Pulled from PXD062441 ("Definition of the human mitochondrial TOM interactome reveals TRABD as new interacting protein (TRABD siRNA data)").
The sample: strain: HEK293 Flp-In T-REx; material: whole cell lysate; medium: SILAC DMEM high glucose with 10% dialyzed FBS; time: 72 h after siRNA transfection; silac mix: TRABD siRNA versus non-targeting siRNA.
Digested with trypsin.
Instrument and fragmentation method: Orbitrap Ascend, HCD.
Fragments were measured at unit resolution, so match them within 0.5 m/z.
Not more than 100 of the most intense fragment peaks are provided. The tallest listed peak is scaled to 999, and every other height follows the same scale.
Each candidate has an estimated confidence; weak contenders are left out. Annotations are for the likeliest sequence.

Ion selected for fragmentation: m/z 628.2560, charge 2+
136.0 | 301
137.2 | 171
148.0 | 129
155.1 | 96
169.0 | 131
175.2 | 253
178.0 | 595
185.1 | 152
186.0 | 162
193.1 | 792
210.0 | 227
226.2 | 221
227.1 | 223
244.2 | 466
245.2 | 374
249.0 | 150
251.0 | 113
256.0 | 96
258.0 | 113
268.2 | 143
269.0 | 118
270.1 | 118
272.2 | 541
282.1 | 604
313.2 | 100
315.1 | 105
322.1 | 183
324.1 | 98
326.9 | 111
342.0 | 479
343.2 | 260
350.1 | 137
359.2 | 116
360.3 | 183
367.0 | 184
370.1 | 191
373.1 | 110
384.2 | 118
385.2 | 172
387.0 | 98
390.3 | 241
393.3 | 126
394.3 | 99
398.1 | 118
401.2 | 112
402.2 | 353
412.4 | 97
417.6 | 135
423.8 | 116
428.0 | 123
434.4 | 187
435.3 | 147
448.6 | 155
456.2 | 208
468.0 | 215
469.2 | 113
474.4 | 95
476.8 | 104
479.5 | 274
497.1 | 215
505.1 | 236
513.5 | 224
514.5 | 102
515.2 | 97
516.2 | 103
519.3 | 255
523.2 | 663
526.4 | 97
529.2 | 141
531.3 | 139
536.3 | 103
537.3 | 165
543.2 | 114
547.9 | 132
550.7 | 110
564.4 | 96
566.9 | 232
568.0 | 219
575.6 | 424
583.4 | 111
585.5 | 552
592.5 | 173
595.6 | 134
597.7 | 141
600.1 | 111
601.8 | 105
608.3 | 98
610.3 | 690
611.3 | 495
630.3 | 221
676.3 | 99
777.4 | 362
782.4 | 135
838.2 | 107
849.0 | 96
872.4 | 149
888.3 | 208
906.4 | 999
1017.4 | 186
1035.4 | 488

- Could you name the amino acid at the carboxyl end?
  That is arginine (R).

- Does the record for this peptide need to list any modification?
  Yes, it bears carbamidomethylation on the N-terminus.

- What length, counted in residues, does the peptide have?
  9 residues long.

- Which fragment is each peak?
  - 175.2: y1 +R
- 390.3: y3 +QS
- 519.3: y4 +E
- 777.4: y6 +EE
- 906.4: y7 +E
- 1035.4: y8 +E
- 350.1: b2 +[Carbamidomethyl]-YE
- 608.3: b4 +EE
- 244.2: y2-18
- 630.3: y5-18
- 1017.4: y8-18
- 193.1: a1
- 322.1: a2
- 136.0: Imm-Y

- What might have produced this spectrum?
  [Carbamidomethyl]-YEEEEEQSR
Match confidence: highly likely, 90%
Could also be: none

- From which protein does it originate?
  FACT complex subunit SPT16 (SUPT16H, Q9Y5B9), residues 1006 to 1014.